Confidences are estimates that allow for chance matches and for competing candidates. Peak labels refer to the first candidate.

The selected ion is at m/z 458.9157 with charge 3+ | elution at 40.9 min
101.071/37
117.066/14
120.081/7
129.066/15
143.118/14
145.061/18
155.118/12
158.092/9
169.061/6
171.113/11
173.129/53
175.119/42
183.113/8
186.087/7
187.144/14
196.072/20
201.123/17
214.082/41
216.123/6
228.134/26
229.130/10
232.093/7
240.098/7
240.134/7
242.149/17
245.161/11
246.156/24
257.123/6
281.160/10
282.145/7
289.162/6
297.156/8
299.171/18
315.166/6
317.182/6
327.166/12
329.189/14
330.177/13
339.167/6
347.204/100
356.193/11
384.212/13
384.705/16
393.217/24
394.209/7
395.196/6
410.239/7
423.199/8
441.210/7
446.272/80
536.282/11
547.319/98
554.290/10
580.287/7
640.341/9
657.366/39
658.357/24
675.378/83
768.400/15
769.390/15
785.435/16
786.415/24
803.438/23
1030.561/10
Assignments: 101.07 is imm(Q), 117.07 is a2, 143.12 is internal-LG-28, 145.06 is b2, 158.09 is y1-17, 171.11 is internal-LG, 173.13 is internal-SL-28, 175.12 is y1, 183.11 is internal-SL-18, 201.12 is internal-SL, 214.08 is b3-18, 228.13 is internal-LGG, 229.13 is y2-17, 232.09 is b3, 242.15 is internal-LQ, 246.16 is y2, 257.12 is internal-QQ, 299.17 is internal-GLQ, 315.17 is internal-SLGG, 327.17 is b4-18, 330.18 is y3-17, 347.20 is y3, 356.19 is internal-GGLQ, 393.22 is y7-18^2+, 441.21 is b6-18, 446.27 is y4, 547.32 is y5, 554.29 is b7-18, 657.37 is y6-18, 658.36 is y6-17, 675.38 is y6, 786.42 is y7-17, 803.44 is y7, 1030.56 is y10
Hits:
1) GSSLGGLQQTVTAR (confidence 99%)
Mass error: -0.7 ppm
Intensity explained: 76%
Bonds covered: 10 of 13
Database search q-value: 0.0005
Precursor neutral mass: 1373.725 Da
Order not shown by the fragments: G1-S2, G5-L7

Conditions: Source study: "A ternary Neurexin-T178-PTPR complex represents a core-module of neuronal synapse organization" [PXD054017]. The study covers Mus musculus and Rattus norvegicus. The sample: genotype: T178B knockdown (shRNA); treatment: affinity purification with anti-PTPRS; method: Q Exactive HF-X, HCD top25. Digest: trypsin.